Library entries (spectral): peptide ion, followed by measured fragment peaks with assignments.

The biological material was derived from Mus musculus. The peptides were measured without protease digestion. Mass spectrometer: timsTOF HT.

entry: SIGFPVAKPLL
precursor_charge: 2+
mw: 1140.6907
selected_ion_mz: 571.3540
peak_list:
- [258.142, 5, "b3"]
- [258.152, 11]
- [369.757, 7]
- [377.220, 14]
- [378.234, 6]
- [396.261, 10, "int PVAK"]
- [396.268, 4]
- [406.225, 4]
- [438.613, 5]
- [441.949, 4]
- [444.278, 4]
- [462.021, 5]
- [470.336, 7, "y4"]
- [490.311, 4]
- [501.269, 8]
- [521.309, 5]
- [525.688, 5]
- [534.342, 4]
- [536.646, 4]
- [536.667, 4]
- [541.371, 6, "y5"]
- [546.346, 4]
- [565.682, 4]
- [565.700, 8]
- [566.030, 6]
- [569.045, 4]
- [582.990, 4]
- [584.338, 4]
- [600.330, 9]
- [600.354, 5]
- [606.403, 12, "int PVAKPL"]
- [608.566, 3]
- [637.755, 5]
- [640.445, 7, "y6"]
- [640.831, 5]
- [641.433, 4]
- [672.366, 5, "b7"]
- [677.984, 4]
- [679.114, 4]
- [693.601, 4]
- [695.193, 4]
- [695.781, 4]
- [726.685, 4]
- [732.048, 5]
- [735.225, 4]
- [736.030, 5]
- [736.410, 4]
- [737.495, 100, "y7"]
- [739.511, 4]
- [739.922, 5]
- [749.915, 4]
- [751.217, 4]
- [755.024, 5]
- [761.942, 4]
- [791.444, 7]
- [792.931, 4]
- [800.474, 4, "b8"]
- [818.717, 4]
- [840.468, 4]
- [872.746, 4]
- [878.136, 5]
- [919.289, 7]
- [941.585, 28, "y9"]
- [1010.599, 4, "b10"]
P(correct): 99%

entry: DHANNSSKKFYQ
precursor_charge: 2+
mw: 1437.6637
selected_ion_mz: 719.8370
peak_list:
- [253.095, 27, "b2"]
- [306.122, 5, "b3-H2O"]
- [310.139, 19, "y2"]
- [324.133, 4, "b3"]
- [324.140, 6]
- [385.149, 4]
- [438.173, 6, "b4"]
- [457.212, 16, "y3"]
- [491.740, 7, "b9^2"]
- [501.257, 5, "y8^2"]
- [520.763, 7]
- [535.185, 6, "b5-NH3"]
- [551.280, 13]
- [552.221, 20, "b5"]
- [556.764, 6, "b10-NH3^2"]
- [565.269, 9]
- [565.276, 6, "b10^2"]
- [585.303, 34, "y4"]
- [586.317, 4]
- [589.311, 6]
- [594.295, 11]
- [594.304, 7]
- [595.280, 6]
- [632.803, 5]
- [632.815, 10]
- [633.309, 12]
- [637.803, 13, "b11-H2O^2"]
- [638.295, 14, "b11-NH3^2"]
- [639.232, 7]
- [639.256, 13, "b6"]
- [646.806, 100, "b11^2"]
- [655.809, 6]
- [659.358, 5]
- [662.329, 65, "y11^2"]
- [662.806, 5]
- [662.885, 5]
- [663.323, 12]
- [668.316, 6]
- [675.358, 5]
- [680.314, 5]
- [684.174, 5]
- [688.824, 4]
- [693.305, 5]
- [693.825, 6]
- [697.821, 4]
- [702.325, 20]
- [702.807, 4]
- [703.320, 12]
- [710.838, 46, "precursor-H2O^2"]
- [711.333, 82, "precursor-NH3^2"]
- [711.805, 5]
- [713.393, 5, "y5"]
- [722.545, 6]
- [806.414, 7]
- [854.374, 11, "b8"]
- [887.471, 10, "y7"]
- [982.473, 24, "b9"]
- [1001.512, 5, "y8"]
- [1040.520, 4]
- [1115.545, 7, "y9"]
- [1115.563, 9]
- [1116.561, 11]
- [1186.585, 15, "y10"]
- [1187.597, 20, "y10 isotope"]
P(correct): 99%

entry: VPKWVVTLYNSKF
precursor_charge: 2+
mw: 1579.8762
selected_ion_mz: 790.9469
peak_list:
- [294.182, 13, "y2"]
- [325.221, 30, "b3"]
- [381.215, 14, "y3"]
- [511.304, 67, "b4"]
- [521.945, 11]
- [534.304, 12]
- [582.380, 14, "a5"]
- [610.372, 64, "b5"]
- [611.367, 15]
- [626.335, 12]
- [644.360, 13, "b11^2"]
- [659.323, 22]
- [672.361, 11]
- [692.887, 63, "y11^2"]
- [693.387, 68, "y11^2 isotope"]
- [699.895, 19, "b12-NH3^2"]
- [701.367, 17]
- [707.377, 11]
- [708.408, 62, "b12^2"]
- [709.439, 42, "b6"]
- [713.798, 11]
- [741.411, 100, "y12^2"]
- [755.403, 11]
- [756.125, 18]
- [756.472, 14]
- [756.886, 15]
- [760.451, 11]
- [763.917, 17]
- [771.393, 17, "y6"]
- [779.703, 12]
- [781.235, 11]
- [781.981, 14]
- [782.418, 13]
- [782.468, 11]
- [782.500, 11]
- [784.222, 12]
- [792.598, 11]
- [793.492, 13]
- [806.612, 12]
- [810.488, 25, "b7"]
- [816.755, 11]
- [823.152, 11]
- [852.684, 11]
- [863.746, 12]
- [866.254, 12]
- [872.449, 45, "y7"]
- [876.565, 12]
- [876.699, 17]
- [880.978, 14]
- [886.048, 11]
- [907.357, 12]
- [923.577, 11, "b8"]
- [946.531, 13]
- [950.501, 10]
- [951.509, 11]
- [971.518, 52, "y8"]
- [992.531, 11]
- [1018.207, 11]
- [1061.370, 14]
- [1070.584, 46, "y9"]
- [1071.572, 13]
- [1086.631, 14, "b9"]
- [1256.669, 30, "y10"]
- [1287.708, 13, "b11"]
P(correct): 99%

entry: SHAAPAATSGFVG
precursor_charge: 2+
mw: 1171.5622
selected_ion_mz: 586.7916
peak_list:
- [278.128, 4, "b3-H2O"]
- [322.178, 5, "y3"]
- [354.178, 5, "b8^2"]
- [367.171, 6, "b4"]
- [379.684, 14]
- [387.875, 5]
- [388.694, 6, "b9-H2O^2"]
- [389.191, 4]
- [395.184, 4]
- [408.177, 5]
- [417.201, 48, "b10-H2O^2"]
- [418.118, 4]
- [433.643, 4]
- [474.658, 4]
- [477.245, 4]
- [485.740, 11]
- [485.749, 5]
- [492.240, 5]
- [499.740, 30, "b11^2"]
- [518.260, 5]
- [519.652, 4]
- [526.778, 4]
- [526.961, 4]
- [535.273, 10, "b6"]
- [546.095, 4]
- [549.272, 10, "b12^2"]
- [550.786, 5]
- [565.994, 4]
- [568.295, 5]
- [568.899, 4]
- [577.301, 5]
- [579.290, 5]
- [579.501, 9]
- [582.317, 4]
- [582.710, 4]
- [582.910, 10]
- [583.117, 5]
- [600.296, 5]
- [603.334, 4]
- [606.307, 39, "b7"]
- [617.277, 4]
- [623.332, 4]
- [625.604, 4]
- [632.307, 8]
- [634.317, 5]
- [658.096, 4]
- [672.911, 4]
- [689.339, 5, "b8-H2O"]
- [690.335, 8]
- [707.351, 5, "b8"]
- [710.020, 5]
- [773.952, 4]
- [776.375, 5, "b9-H2O"]
- [780.179, 4]
- [795.379, 7]
- [795.396, 4]
- [833.391, 25, "b10-H2O"]
- [851.372, 5]
- [851.399, 100, "b10"]
- [902.374, 6]
- [971.484, 10]
- [981.471, 5]
- [998.470, 85, "b11"]
- [1000.460, 5]
P(correct): 99%

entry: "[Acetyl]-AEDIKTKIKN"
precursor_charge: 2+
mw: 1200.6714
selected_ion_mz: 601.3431
peak_list:
- [227.067, 7]
- [243.098, 10, "b2"]
- [243.189, 7]
- [358.123, 21, "b3"]
- [414.275, 19, "y7-NH3^2"]
- [427.746, 8]
- [431.275, 8]
- [455.621, 10]
- [471.327, 12, "int IKTK"]
- [473.078, 8]
- [479.289, 7]
- [480.296, 14, "y8^2"]
- [480.302, 10]
- [502.335, 18, "y4"]
- [507.847, 8]
- [526.308, 10, "b9-H2O^2"]
- [535.320, 100, "b9^2"]
- [535.838, 14]
- [536.815, 12]
- [544.329, 9]
- [544.819, 15, "y9^2"]
- [569.339, 7]
- [579.833, 8]
- [583.336, 8]
- [584.335, 16]
- [586.359, 8, "y5-NH3"]
- [592.343, 11, "precursor-H2O^2"]
- [592.357, 11]
- [592.835, 38, "precursor-NH3^2"]
- [599.425, 7]
- [603.378, 15, "y5"]
- [603.389, 12]
- [605.392, 8]
- [615.645, 13]
- [641.362, 10]
- [679.502, 14]
- [681.268, 6]
- [681.425, 11]
- [682.151, 8]
- [684.326, 12]
- [685.312, 9]
- [700.350, 22, "b6"]
- [700.430, 7]
- [712.016, 11]
- [731.479, 41, "y6"]
- [733.665, 7]
- [759.772, 13]
- [760.231, 12]
- [810.461, 6]
- [812.500, 7]
- [828.443, 10, "b7"]
- [828.540, 8]
- [829.486, 10]
- [844.569, 14, "y7"]
- [845.557, 9]
- [913.574, 6]
- [941.508, 12]
- [941.533, 24, "b8"]
- [956.585, 15]
- [959.604, 17, "y8"]
- [986.496, 7]
- [1040.548, 11]
- [1088.625, 7, "y9"]
- [1088.655, 11]
P(correct): 99%